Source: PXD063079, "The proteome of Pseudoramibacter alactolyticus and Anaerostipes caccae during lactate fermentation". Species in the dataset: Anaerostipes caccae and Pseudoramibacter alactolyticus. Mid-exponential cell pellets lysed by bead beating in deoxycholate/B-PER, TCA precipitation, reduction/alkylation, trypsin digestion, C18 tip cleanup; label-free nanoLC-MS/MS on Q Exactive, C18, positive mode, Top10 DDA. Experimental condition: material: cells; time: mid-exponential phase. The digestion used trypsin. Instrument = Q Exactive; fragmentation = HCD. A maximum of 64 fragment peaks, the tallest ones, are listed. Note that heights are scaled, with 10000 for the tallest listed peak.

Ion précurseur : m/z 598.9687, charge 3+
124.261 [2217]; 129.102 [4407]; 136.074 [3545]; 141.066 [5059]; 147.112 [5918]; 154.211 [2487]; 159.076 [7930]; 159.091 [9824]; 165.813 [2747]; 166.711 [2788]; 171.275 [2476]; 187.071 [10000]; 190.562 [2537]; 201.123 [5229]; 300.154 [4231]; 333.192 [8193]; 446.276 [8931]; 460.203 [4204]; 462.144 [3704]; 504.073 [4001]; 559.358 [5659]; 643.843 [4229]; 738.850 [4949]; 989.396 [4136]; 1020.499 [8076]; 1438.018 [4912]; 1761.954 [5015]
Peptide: GELAFGTVDC(+57.02)WLLWK
Estimated confidence: 99%
Chemical formula: C85H123N19O22S; Calculated mass: 1793.8811 Da; Error: +1.8 ppm; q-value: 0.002; Species: Pseudoramibacter alactolyticus; Measured neutral mass: 1793.884 Da; Order not fixed by the main ion series: G1-E2, A4-V8, D9-W11
Fragment assignments: y1-H2O at 129.102; y1 at 147.112; a2 at 159.076; Imm-W at 159.091; b2 at 187.071; internal TV at 201.123; b3 at 300.154; y2 at 333.192; y3 at 446.276; internal C(+57.02)WL at 460.203; internal DC(+57.02)W at 462.144; y4 at 559.358; y7 at 1020.499